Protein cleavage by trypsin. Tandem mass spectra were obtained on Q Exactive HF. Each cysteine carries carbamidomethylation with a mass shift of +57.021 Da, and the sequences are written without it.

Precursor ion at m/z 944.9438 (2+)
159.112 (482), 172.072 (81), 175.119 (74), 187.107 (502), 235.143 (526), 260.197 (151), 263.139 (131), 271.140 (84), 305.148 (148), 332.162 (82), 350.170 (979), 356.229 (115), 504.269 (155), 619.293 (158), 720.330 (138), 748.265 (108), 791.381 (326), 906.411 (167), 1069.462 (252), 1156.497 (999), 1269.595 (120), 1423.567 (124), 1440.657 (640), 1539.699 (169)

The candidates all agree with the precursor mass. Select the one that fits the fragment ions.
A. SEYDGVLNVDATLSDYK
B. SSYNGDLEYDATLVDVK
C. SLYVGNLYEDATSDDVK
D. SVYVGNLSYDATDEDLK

Candidate D. The matched b and y ions number 0 for A, 0 for B, 0 for C and 13 for D.

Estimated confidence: 99%
Explained peaks:
ion	m/z
a2	159.11
GN internal	172.07
b2	187.11
VY-CO internal	235.14
y2	260.20
VY internal	263.14
VGN internal	271.14
b3-H2O	332.16
b3	350.17
y4	504.27
y5	619.29
y6	720.33
y7	791.38
y8	906.41
y9	1069.46
y10	1156.50
y11	1269.60
y13	1440.66
y14	1539.70